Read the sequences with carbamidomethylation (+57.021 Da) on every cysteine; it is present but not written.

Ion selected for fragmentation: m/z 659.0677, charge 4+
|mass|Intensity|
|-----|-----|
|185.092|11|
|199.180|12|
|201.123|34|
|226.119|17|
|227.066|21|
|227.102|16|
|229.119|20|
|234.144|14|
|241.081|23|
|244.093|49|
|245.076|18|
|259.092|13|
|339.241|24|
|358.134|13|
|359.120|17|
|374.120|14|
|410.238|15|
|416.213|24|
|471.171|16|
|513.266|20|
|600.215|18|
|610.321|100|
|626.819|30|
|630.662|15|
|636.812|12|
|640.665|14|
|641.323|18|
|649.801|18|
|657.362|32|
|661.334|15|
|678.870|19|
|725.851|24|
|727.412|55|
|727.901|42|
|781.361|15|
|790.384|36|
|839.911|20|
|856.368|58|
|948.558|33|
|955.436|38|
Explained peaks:
339.241 → PLK internal
374.120 → EDE internal
416.213 → y(4)
471.171 → PEDE internal
513.266 → y(5)
600.215 → PEDEE internal
610.321 → y(6)
661.334 → y(12)++
725.851 → y(13)++
790.384 → y(14)++
839.911 → y(15)++
856.368 → b(7)
948.558 → y(9)
955.436 → b(8)
Top hit: KQPEDEEVVEEEDEPLKPPPGDK [fairly confident]
Mods: none | Chemical formula: C113H177N27O45 | Mass error: +1.0 ppm | Bond coverage: 9 of 22 | Protein's organism: Caenorhabditis elegans | Observed mass: 2632.242 Da

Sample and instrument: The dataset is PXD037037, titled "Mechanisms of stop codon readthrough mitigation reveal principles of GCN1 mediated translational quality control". The study's record names Caenorhabditis elegans and Homo sapiens. Protease: trypsin. Which instrument and fragmentation? Q Exactive HF and HCD.